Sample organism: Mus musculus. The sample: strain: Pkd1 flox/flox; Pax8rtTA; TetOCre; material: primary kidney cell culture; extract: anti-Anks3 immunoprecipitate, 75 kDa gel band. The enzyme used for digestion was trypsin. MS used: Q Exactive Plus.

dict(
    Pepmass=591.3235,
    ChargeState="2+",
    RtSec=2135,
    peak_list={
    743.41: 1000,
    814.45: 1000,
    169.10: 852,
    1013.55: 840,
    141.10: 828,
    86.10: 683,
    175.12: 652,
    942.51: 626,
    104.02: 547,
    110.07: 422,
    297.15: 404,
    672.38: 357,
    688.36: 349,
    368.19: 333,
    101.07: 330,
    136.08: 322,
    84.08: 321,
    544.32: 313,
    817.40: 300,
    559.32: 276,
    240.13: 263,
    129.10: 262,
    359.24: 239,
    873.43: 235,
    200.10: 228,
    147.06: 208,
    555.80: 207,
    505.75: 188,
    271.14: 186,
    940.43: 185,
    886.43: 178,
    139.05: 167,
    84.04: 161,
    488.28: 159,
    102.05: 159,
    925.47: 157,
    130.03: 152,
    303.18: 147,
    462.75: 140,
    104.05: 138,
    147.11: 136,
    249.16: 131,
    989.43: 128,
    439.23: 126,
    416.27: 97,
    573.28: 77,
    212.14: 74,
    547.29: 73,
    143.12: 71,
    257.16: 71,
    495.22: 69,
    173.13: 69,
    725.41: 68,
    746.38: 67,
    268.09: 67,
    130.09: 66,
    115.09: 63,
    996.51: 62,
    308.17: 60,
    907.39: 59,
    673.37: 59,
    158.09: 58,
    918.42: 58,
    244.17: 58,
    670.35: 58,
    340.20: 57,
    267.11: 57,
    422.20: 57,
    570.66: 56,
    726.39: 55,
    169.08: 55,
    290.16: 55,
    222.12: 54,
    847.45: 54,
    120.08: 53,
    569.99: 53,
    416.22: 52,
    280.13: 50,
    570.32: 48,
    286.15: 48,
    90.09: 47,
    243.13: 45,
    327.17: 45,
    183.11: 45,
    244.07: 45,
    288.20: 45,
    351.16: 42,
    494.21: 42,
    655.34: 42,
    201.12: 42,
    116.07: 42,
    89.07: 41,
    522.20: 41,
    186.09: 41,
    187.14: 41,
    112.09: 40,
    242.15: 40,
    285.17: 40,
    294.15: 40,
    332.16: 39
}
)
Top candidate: APAQAAQQLQR
Posterior probability: 0.99
Also possible: -
Monoisotopic mass: 1180.6313 Da | Backbone bonds with an ion: 10 of 10 | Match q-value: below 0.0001
Assigned peaks:
743.41,y6
814.45,y7
169.10,b2
1013.55,y9
141.10,a2
86.10,Imm-L/I
175.12,y1
942.51,y8
297.15,internal PAQ
672.38,y5
368.19,b4
101.07,Imm-Q
544.32,y4
240.13,b3
200.10,internal AQ
555.80,y10^2+
271.14,internal AQA
84.04,Imm-Q-NH3
925.47,y8-NH3
303.18,y2
439.23,b5
416.27,y3
212.14,a3
547.29,y10-NH3^2+
996.51,y9-NH3
158.09,y1-NH3
340.20,a4
422.20,b5-NH3
726.39,y6-NH3
222.12,b3-H2O
286.15,y2-NH3
351.16,b4-NH3
655.34,y5-NH3
112.09,Imm-R-NH3
242.15,internal QL
285.17,y2-H2O